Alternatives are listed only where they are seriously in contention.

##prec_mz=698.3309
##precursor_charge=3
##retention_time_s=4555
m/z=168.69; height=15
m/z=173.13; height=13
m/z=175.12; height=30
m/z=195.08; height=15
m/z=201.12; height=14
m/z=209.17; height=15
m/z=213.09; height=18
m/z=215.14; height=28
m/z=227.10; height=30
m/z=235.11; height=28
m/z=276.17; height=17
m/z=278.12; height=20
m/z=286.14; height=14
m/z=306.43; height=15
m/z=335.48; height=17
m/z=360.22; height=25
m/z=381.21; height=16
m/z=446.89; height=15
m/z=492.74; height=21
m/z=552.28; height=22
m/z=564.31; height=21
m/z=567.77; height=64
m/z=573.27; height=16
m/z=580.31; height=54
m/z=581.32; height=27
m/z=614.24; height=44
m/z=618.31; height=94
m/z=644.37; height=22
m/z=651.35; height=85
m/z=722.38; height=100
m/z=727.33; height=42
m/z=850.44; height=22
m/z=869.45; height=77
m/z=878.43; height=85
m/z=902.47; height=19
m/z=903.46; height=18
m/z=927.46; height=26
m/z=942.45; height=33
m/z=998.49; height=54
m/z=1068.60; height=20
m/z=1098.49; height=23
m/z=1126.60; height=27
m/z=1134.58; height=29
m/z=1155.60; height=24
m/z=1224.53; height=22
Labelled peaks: 360.22 [y(3)+] | 580.31 [y(5)+] | 651.35 [y(6)+] | 722.38 [y(7)+] | 869.45 [y(8)+] | 998.49 [y(9)+] | 1126.60 [y(10)+] | 878.43 [y(16)++] | 618.31 [y(17)+++] | 1224.53 [b(11)+] | 213.09 [a(2)+] | 614.24 [internal PGSNEE]
Candidates:
- [-17.0265]-QEPGSNEEIKEFAAGYNVK | 90%
Error: -1.9 ppm
Matched intensity: 48%
Cleavages seen: 9 of 18
Protein: Phospholipid hydroperoxide glutathione peroxidase GPX4 (GPX4, P36969)
Protein positions: 108-126
Species: Homo sapiens
Measured neutral mass: 2091.971 Da
Residues the ladder does not order: Q1-E2, G4-I9, G15-Y16, N17-K19

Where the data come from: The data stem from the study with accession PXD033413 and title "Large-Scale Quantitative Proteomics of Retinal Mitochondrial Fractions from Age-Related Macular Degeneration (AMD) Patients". Sampled organism(s): Homo sapiens. Experimental condition: material: retinal pigment epithelium, organelle-enriched fraction; clinical group: no AMD (Minnesota Grading System stage 1). The digest was prepared with trypsin. Acquisition instrument: Orbitrap Fusion Lumos.